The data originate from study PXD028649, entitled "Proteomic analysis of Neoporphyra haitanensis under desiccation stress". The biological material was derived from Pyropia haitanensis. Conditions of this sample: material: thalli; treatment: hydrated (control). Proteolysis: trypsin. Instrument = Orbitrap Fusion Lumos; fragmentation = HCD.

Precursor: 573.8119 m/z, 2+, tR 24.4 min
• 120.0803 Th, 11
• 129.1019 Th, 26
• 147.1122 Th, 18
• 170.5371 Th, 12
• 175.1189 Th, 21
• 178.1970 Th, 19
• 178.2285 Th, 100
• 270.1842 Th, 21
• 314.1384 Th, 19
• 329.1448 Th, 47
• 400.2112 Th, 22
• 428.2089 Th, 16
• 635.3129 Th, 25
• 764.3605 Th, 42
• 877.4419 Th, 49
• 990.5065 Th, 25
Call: GVILEGPPGTGK with a sodium ion in place of a proton (+21.982 Da); the site is not settled (uncertain, 40%)
What each peak is:
• 120.0803 Th, 11 = ?
• 129.1019 Th, 26 = a_2
• 147.1122 Th, 18 = y_1
• 170.5371 Th, 12 = ?
• 175.1189 Th, 21 = ?
• 178.1970 Th, 19 = ?
• 178.2285 Th, 100 = ?
• 270.1842 Th, 21 = b_3
• 314.1384 Th, 19 = ?
• 329.1448 Th, 47 = ?
• 400.2112 Th, 22 = ?
• 428.2089 Th, 16 = ?
• 635.3129 Th, 25 = ?
• 764.3605 Th, 42 = y_8
• 877.4419 Th, 49 = y_9
• 990.5065 Th, 25 = y_10